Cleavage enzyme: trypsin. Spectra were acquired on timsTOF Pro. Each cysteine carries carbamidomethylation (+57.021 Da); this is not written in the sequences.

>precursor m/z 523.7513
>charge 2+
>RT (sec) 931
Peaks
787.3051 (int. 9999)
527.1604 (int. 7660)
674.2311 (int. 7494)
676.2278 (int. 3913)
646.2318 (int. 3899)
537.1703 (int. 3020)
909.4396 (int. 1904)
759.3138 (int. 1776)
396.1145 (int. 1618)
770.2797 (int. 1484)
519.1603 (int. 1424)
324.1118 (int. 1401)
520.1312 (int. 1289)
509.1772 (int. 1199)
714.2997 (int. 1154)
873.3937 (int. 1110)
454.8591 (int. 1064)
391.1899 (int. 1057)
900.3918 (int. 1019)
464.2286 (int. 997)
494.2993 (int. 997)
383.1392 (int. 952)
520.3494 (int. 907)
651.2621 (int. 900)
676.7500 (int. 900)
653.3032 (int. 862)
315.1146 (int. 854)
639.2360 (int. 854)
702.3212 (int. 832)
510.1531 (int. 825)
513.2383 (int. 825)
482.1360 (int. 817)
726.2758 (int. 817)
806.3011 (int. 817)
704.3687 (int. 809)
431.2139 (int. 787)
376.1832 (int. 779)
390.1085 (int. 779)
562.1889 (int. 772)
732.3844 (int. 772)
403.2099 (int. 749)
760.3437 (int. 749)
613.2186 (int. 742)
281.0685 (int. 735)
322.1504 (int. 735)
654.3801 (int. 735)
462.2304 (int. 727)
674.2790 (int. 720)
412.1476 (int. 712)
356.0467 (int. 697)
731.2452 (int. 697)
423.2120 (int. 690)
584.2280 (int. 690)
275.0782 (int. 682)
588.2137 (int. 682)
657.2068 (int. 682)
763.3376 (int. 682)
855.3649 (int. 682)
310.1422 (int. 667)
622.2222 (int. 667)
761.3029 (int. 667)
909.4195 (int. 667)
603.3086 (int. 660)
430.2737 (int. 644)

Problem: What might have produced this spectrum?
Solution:
  HCNDFLIK: 98%

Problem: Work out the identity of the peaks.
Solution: internal-DFL at 376.1832; b(3) at 412.1476; y(4) at 520.3494; b(4) at 527.1604; internal-CNDF at 537.1703; a(5) at 646.2318; b(5)-NH3 at 657.2068; b(5) at 674.2311; y(6)-NH3 at 732.3844; a(6) at 759.3138; b(6)-NH3 at 770.2797; b(6) at 787.3051; b(7) at 900.3918; y(7) at 909.4396

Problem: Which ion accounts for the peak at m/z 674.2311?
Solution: That's b(5) at m/z 674.2311, in other words the first 5 residues (HCNDF), charge 1+.